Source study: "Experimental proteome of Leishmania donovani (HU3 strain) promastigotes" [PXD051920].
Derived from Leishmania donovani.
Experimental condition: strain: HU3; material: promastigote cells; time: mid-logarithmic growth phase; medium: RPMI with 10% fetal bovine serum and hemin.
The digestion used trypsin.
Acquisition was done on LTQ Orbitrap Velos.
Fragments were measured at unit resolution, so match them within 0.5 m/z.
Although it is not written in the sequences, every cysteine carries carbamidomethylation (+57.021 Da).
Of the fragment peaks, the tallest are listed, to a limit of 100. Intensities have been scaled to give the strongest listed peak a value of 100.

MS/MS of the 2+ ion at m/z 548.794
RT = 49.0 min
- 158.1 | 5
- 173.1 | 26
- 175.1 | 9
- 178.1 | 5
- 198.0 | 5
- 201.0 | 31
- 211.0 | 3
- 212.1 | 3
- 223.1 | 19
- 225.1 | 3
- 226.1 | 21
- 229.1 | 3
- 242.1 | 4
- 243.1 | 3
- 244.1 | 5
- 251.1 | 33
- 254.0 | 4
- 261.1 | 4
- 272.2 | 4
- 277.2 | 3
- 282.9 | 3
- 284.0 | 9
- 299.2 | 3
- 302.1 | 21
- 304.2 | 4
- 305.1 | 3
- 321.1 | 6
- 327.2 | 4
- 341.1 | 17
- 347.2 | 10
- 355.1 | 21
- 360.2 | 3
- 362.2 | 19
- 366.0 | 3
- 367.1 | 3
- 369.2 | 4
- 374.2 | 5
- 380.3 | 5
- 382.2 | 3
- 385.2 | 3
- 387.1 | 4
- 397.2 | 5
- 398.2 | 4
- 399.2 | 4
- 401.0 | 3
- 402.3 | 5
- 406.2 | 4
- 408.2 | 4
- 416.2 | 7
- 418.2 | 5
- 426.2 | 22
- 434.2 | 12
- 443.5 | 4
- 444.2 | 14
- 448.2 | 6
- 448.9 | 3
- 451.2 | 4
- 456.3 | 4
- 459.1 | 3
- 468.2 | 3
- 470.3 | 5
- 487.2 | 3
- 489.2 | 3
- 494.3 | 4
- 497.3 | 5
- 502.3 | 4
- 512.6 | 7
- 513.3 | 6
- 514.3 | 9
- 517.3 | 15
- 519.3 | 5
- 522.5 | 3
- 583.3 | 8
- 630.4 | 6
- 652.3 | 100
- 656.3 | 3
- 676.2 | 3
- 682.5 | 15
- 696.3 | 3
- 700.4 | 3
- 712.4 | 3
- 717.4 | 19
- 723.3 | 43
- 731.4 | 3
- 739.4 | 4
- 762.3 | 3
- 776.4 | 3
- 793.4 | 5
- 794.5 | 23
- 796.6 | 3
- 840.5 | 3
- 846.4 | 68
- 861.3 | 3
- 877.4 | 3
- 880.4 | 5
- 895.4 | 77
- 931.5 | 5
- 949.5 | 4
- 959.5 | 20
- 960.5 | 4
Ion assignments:
* 846.4 = y7
* 251.1 = b2
* 959.5 = y8
* 717.4 = y6
* 223.1 = a2
* 362.2 = b3-18
* 517.3 = y4
* 175.1 = y1
* 630.4 = y5
* 380.3 = b3
* 158.1 = y1-17
* 793.4 = b7
* 304.2 = y2
* 960.5 = y8 iso1
* 385.2 = y3-18
* 776.4 = b7-17
* 700.4 = y6-17
Rank 1: HLESLNVER 99%
Formula: C46H77N15O16
Monoisotopic mass: 1095.5673 Da
Intensity explained: 25%
Backbone bonds with an ion: 7 of 8
Protein's organism: Leishmania donovani
Measured neutral mass: 1095.573 Da
Order not fixed by the main ion series: N6-V7